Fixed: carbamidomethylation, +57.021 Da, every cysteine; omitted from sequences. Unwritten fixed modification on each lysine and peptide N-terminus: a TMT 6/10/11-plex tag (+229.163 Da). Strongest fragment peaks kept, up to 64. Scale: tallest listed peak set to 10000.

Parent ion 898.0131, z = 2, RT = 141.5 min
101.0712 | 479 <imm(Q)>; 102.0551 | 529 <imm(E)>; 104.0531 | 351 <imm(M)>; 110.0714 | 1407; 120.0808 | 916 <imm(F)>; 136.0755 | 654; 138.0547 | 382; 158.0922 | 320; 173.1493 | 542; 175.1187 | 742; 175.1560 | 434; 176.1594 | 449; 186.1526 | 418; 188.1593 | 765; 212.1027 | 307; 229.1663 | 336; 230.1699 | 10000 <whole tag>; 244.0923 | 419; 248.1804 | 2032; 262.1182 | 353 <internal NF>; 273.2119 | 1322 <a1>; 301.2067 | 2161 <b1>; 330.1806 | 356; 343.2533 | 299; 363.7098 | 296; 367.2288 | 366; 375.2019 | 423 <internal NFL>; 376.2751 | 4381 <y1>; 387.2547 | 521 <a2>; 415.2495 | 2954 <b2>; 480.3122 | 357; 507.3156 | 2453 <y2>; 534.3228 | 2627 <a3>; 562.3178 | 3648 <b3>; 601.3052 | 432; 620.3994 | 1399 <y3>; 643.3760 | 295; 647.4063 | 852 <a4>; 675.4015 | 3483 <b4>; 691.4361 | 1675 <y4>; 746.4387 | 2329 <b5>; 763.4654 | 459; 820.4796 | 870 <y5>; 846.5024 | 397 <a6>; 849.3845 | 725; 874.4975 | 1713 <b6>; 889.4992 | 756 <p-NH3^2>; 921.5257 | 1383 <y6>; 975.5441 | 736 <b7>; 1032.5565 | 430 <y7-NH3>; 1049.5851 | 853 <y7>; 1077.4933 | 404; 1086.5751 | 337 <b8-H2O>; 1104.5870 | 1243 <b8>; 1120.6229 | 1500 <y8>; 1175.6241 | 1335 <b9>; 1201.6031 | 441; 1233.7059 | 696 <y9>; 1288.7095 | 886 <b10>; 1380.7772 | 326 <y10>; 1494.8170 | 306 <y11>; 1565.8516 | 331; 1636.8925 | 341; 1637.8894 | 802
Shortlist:
1. ANFLAQTEALMK, secure
Calculated mass: 1794.0115 Da
Precursor error: +0.1 ppm
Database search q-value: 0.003
Cleavage: one end was not made by the enzyme
Stretches of unproven order: none

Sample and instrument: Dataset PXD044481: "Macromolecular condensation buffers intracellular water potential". Taxonomy: Mus musculus. Experimental condition: material: primary lung fibroblasts; tmt channels: control, hypoosmotic, hyperosmotic, low temperature, high temperature (duplicates) mixed in one run. Cleavage enzyme: trypsin. Spectra were acquired by HCD fragmentation; the instrument was Q Exactive.